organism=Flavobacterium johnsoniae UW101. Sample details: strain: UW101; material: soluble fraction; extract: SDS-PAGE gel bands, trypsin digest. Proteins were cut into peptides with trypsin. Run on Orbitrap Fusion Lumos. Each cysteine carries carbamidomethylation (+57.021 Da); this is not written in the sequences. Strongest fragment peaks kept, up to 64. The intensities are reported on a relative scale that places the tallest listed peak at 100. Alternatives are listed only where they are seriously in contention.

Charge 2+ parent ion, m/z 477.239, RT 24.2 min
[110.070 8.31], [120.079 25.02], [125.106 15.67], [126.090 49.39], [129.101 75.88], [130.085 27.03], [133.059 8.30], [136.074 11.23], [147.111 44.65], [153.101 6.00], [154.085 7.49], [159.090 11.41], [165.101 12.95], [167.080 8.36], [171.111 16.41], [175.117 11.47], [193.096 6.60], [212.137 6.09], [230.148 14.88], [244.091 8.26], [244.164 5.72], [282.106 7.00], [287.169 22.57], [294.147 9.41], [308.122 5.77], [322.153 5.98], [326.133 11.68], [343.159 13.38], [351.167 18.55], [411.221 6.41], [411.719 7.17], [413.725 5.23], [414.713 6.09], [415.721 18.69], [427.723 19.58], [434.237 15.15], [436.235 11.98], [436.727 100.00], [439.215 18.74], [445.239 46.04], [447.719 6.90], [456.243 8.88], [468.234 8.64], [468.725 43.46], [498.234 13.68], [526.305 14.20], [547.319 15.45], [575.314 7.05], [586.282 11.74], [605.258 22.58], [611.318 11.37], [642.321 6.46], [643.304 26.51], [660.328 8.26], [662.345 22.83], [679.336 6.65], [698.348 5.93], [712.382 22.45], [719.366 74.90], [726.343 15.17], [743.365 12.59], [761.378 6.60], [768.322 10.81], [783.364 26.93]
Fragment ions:
- 147.11: y1 +K
- 294.15: y2 +M(ox)
- 351.17: y3 +G
- 498.23: y4 +F
- 611.32: y5 +L
- 726.34: y6 +D
- 783.36: y7 +G
- 171.11: b1 +(ac)-K
- 343.16: b3 +GD
- 456.24: b4 +L
- 660.33: b6 +FG
- 129.10: y1-H2O
- 130.09: y1-NH3
- 230.15: y2-CH4SO
- 287.17: y3-CH4SO
- 434.24: y4-CH4SO
- 547.32: y5-CH4SO
- 662.35: y6-CH4SO
- 719.37: y7-CH4SO
- 326.13: b3-NH3
- 439.22: b4-NH3
- 586.28: b5-NH3
- 642.32: b6-H2O
- 643.30: b6-NH3
- 322.15: b6-NH3++
- 743.37: b7-CH4SO
- 445.24: parent-CH4SO++
- 468.23: parent-H2O++
- 468.73: parent-NH3++
- 120.08: immonium F
Top candidate: (ac)-KGDLFGM(ox)K
Posterior probability: 0.90
Lower-ranked matches: none found
Share of listed intensity explained: 59%; Bonds covered: 7 of 7; From protein: S1/P1 Nuclease (Fjoh_2882, A5FFX0); Protein positions: 321-328; Neutral mass: 952.463 Da; Residues whose order the peaks leave open: none